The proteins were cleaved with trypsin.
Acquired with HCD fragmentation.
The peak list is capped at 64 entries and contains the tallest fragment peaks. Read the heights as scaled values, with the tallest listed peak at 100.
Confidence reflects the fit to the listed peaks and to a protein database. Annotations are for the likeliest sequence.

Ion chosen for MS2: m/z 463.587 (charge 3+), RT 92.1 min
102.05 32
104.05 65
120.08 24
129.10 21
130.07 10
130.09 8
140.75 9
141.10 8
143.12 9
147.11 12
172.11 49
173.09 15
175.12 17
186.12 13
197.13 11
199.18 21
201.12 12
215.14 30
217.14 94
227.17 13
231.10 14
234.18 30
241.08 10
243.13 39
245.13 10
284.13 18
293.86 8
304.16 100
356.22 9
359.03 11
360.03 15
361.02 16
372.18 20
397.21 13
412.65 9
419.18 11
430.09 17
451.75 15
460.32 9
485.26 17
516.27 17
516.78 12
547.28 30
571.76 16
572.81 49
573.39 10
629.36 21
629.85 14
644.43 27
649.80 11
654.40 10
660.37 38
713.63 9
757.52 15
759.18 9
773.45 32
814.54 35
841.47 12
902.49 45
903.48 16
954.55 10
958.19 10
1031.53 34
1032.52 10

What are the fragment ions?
{"y1": 175.12, "y2": 304.16, "y3": 419.18, "y4": 547.28, "y5": 660.37, "y6": 773.45, "y7": 902.49, "y7^2+": 451.75, "y8": 1031.53, "y8^2+": 516.27, "y9^2+": 572.81, "y10^2+": 629.36, "b2": 245.13, "a2": 217.14, "int(LL-CO)": 199.18, "int(LE-CO)": 215.14, "int(LL)": 227.17, "int(LE)": 243.13, "int(LLE)": 356.22, "int(LEE)": 372.18, "int(LLEE)": 485.26, "immonium E": 102.05, "immonium M": 104.05}

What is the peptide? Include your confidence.
MLLEELLKDER (prob. 99%)

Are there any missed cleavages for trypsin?
Missed after K8; count 1.

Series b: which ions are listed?
b2.

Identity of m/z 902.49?
That's y7 at m/z 902.49, in other words the last 7 residues (ELLKDER), charge 1+.